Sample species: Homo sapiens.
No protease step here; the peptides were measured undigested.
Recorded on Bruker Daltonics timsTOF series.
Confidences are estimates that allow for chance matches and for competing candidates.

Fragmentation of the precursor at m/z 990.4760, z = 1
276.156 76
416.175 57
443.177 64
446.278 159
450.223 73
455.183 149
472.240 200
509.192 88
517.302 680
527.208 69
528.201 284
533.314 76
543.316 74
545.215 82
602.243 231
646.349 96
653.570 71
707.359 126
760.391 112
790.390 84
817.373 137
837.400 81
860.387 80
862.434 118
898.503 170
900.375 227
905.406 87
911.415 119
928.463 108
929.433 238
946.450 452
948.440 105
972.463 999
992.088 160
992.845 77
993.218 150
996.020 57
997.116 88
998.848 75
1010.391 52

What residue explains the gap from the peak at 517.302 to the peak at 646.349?
Taking the difference yields 129.047, in agreement with glutamate (E), residue mass 129.043.

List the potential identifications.
ETGGEAGITR, probability 99%

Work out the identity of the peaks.
276.156 = y2, 446.278 = y4, 517.302 = y5, 527.208 = b6-18, 545.215 = b6, 602.243 = b7, 646.349 = y6, 760.391 = y8, 972.463 = parent-18

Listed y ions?
y2, y4, y5, y6 and y8.

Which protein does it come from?
Zinc finger CCCH-type antiviral protein 1 (ZC3HAV1, Q7Z2W4), residues 53 to 62.

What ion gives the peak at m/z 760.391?
m/z 760.391 is y8: the last 8 residues (GGEAGITR), charge 1+.

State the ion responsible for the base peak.
m/z 972.463 represents parent-18, namely the whole peptide after loss of water.